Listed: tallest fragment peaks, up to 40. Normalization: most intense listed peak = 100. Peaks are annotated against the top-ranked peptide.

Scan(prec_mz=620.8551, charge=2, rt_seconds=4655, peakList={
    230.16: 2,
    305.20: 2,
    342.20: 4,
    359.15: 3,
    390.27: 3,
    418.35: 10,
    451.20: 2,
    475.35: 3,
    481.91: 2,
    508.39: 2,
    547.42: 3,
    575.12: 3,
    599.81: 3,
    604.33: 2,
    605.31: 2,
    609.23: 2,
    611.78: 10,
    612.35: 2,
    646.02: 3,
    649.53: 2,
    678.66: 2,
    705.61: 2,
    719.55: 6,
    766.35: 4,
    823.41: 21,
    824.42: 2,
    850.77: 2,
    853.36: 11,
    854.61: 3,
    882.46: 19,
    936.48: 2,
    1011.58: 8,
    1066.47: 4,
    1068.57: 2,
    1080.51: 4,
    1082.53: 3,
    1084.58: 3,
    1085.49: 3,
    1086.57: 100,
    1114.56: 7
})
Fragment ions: 359.15 -> y3 +PSR, 766.35 -> y6 +PFY, 823.41 -> y7 +G, 418.35 -> b1 +(tmtpro)-L, 475.35 -> b2 +G, 719.55 -> b4 +PF, 882.46 -> b5 +Y, 1066.47 -> b7 +PS, 342.20 -> y3-NH3, 390.27 -> a1, 611.78 -> prec-H2O++, 824.42 -> y7 M+1
Possible peptides:
  (tmtpro)-LGPFYPSR | 0.99
Precursor mass error: +1.6 ppm | Matched intensity: 33% | Bond coverage: 5 of 7 | Organism: Mus musculus | Specificity: one end was not made by the enzyme | Order not shown by the fragments: P3-F4, P6-S7

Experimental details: Organism of origin: Mus musculus. Experimental condition: material: retina; mixed conditions: nine mouse strains at 4, 12 and 18 months, both sexes, plus pooled carrier channel. For digestion, trypsin was used. Instrument: Orbitrap Eclipse (fragmentation by CID). Low-resolution MS/MS; allow 0.5 m/z on fragment masses.